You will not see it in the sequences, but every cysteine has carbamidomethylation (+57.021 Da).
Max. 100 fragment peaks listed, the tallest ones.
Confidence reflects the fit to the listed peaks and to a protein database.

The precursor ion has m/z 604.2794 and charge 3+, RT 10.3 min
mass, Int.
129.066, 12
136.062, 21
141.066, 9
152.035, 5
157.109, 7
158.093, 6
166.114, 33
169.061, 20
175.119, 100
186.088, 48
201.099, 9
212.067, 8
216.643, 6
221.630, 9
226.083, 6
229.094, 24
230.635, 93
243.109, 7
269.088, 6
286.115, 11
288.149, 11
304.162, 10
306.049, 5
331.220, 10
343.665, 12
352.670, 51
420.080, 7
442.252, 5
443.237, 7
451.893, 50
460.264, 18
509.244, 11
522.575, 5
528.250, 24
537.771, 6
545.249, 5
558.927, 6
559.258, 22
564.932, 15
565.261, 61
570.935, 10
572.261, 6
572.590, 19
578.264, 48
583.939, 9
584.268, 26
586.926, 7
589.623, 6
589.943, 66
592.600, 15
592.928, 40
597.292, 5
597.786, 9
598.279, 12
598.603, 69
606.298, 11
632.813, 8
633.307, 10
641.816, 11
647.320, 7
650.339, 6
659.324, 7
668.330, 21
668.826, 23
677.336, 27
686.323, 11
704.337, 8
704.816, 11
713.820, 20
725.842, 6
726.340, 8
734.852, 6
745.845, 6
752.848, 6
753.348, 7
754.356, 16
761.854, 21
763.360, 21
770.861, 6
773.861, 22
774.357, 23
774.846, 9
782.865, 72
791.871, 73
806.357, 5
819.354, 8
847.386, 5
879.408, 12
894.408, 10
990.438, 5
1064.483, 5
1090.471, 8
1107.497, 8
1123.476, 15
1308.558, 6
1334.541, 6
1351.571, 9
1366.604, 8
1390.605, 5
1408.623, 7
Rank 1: [Carbamyl]-GQGGDAAHRVDEDERR [0.75]
Neutral mass: 1809.816 Da
Annotation: {"157.109": "y1-H2O", "158.093": "y1-NH3", "166.114": "y2++", "175.119": "y1", "186.088": "internal QG", "201.099": "a2", "212.067": "b2-NH3", "221.630": "y3-H2O++", "229.094": "b2", "230.635": "y3++", "243.109": "internal QGG", "269.088": "b3-NH3", "286.115": "b3", "288.149": "y4++", "331.220": "y2", "343.665": "y5-H2O++", "352.670": "y5++", "442.252": "y3-H2O", "443.237": "y3-NH3", "460.264": "y3", "509.244": "y13+++", "528.250": "y14+++", "537.771": "y8++", "545.249": "b11-H2O++", "570.935": "y15+++", "597.292": "y9-H2O++", "597.786": "y9-NH3++", "598.279": "precursor-H2O+++", "598.603": "precursor-NH3+++", "606.298": "y9++", "632.813": "y10-H2O++", "633.307": "y10-NH3++", "641.816": "y10++", "668.330": "y11-H2O++", "668.826": "y11-NH3++", "677.336": "y11++", "686.323": "y5-H2O", "704.337": "y5", "725.842": "y12-H2O++", "726.340": "y12-NH3++", "734.852": "y12++", "754.356": "y13-H2O++", "763.360": "y13++", "782.865": "y14-H2O++", "791.871": "y14++", "819.354": "y6", "847.386": "y15-NH3++", "1090.471": "b11-NH3", "1107.497": "b11", "1334.541": "b13-NH3", "1351.571": "b13"}

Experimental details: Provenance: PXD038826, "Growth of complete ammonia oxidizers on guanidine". Species: Candidatus Nitrospira inopinata. Proteolysis was carried out with trypsin. Note that the data were acquired on Q Exactive HF with HCD fragmentation.